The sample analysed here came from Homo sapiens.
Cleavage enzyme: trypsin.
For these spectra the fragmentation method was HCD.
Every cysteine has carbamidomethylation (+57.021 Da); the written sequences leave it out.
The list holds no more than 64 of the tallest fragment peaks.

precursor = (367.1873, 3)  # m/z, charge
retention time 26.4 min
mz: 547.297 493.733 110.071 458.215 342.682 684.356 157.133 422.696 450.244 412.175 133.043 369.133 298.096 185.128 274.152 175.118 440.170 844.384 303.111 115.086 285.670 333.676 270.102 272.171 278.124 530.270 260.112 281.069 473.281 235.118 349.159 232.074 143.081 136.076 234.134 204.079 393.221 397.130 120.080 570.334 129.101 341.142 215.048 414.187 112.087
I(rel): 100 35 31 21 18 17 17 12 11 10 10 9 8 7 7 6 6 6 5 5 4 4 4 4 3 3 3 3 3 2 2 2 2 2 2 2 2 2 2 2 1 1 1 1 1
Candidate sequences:
1. LAACHPGAFR 99%
Calculated mass: 1098.5393 Da
Precursor mass error: +0.7 ppm
Cleavages seen: 8 of 9
Precursor neutral mass: 1098.540 Da
Residues the ladder does not order: A8-F9
Peaks accounted for: 547.297 is y5; 493.733 is y9^2; 110.071 is imm H; 458.215 is y8^2; 342.682 is y6^2; 684.356 is y6; 157.133 is a2; 422.696 is y7^2; 450.244 is y4; 133.043 is imm C(cam); 369.133 is internal ACH; 298.096 is internal CH; 185.128 is b2; 274.152 is y5^2; 175.118 is y1; 440.170 is internal AACH; 844.384 is y7; 303.111 is internal AAC; 115.086 is internal AA-CO; 270.102 is internal CH-CO; 530.270 is y5-NH3; 235.118 is internal HP; 232.074 is internal AC; 143.081 is internal AA; 204.079 is internal AC-CO; 393.221 is y3; 120.080 is imm F; 414.187 is y7-NH3^2; 112.087 is imm R-NH3